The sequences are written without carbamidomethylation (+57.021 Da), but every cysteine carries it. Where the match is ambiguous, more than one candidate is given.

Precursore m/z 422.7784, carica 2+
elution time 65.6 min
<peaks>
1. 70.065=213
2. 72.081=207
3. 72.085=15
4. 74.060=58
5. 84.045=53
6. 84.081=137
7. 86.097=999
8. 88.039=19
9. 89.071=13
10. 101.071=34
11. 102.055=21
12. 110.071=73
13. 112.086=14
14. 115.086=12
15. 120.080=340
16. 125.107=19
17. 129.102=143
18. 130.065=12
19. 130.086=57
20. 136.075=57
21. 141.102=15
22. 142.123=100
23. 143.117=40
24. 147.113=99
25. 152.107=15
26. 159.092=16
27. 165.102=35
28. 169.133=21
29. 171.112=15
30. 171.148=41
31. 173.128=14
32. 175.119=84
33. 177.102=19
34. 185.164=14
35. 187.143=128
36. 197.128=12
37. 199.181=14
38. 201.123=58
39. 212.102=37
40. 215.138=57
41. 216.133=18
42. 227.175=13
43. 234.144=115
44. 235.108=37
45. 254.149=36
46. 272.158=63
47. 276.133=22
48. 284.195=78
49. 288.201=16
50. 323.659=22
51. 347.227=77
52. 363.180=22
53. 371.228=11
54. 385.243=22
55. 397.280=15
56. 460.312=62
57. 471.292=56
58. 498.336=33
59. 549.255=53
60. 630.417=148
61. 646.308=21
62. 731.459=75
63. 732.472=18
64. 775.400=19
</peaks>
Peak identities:
74.060  immonium T
84.081  immonium K-NH3
86.097  immonium L/I
129.102  y1-H2O
130.086  y1-NH3
143.117  int(GI-CO)
147.113  y1
171.112  int(GI)
173.128  int(LS-CO)
187.143  a2
197.128  b2-H2O
199.181  int(IL-CO)
201.123  int(LS)
215.138  b2
216.133  y2-H2O
227.175  int(IL)
234.144  y2
254.149  b3-H2O
272.158  b3
284.195  int(GIL)
347.227  y3
385.243  b4
397.280  int(GILL)
460.312  y4
630.417  y6
731.459  y7
Top candidate: LTGILLSK, very high
Modified residues: none
Calculated monoisotopic mass: 843.5430 Da
Explained intensity: 58%
Measured neutral mass: 843.542 Da
Residues whose order the peaks leave open: none

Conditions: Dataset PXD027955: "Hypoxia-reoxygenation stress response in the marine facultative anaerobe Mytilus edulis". The sample material stems from Mytilus edulis. Protease: trypsin. What were the spectra measured on? Q Exactive.